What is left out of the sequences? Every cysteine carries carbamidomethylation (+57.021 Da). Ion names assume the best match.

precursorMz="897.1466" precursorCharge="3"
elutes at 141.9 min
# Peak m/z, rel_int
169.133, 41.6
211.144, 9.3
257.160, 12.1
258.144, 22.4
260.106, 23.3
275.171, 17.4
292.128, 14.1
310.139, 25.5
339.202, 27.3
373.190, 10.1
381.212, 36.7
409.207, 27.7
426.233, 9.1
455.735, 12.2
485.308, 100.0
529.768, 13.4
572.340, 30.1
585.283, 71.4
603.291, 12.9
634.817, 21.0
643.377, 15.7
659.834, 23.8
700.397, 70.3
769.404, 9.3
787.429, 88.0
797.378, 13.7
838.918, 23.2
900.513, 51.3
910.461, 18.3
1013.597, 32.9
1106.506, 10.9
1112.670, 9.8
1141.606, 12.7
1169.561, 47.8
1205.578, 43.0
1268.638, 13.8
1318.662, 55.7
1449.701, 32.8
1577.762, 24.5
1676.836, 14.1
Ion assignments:
211.144: int PL
257.160: y2-H2O
258.144: y2-NH3
260.106: int MQ
275.171: y2
292.128: b3-H2O
310.139: b3
339.202: int PLQ
373.190: int LMQ
381.212: a4
409.207: b4
426.233: int SPLQ
485.308: y4
572.340: y5
603.291: b11^2
643.377: y6
659.834: b12^2
700.397: y7
787.429: y8
838.918: b15^2
900.513: y9
1013.597: y10
1106.506: b10
1112.670: y11
1205.578: b11
1318.662: b12
1449.701: b13
1577.762: b14
1676.836: b15
Call: (-17.03)-QTPVPEEGREVLMQVILSGASPLQK, 0.50; (-17.03)-QTPVPEEGREVLMQVLLSGASPLQK, 0.50
I/L variants: identical fragment masses.
Measured neutral mass: 2688.418 Da

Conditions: Organism: Salmo salar. Experimental condition: material: blood plasma. Enzymatic digestion was performed using trypsin. Recorded on Q Exactive.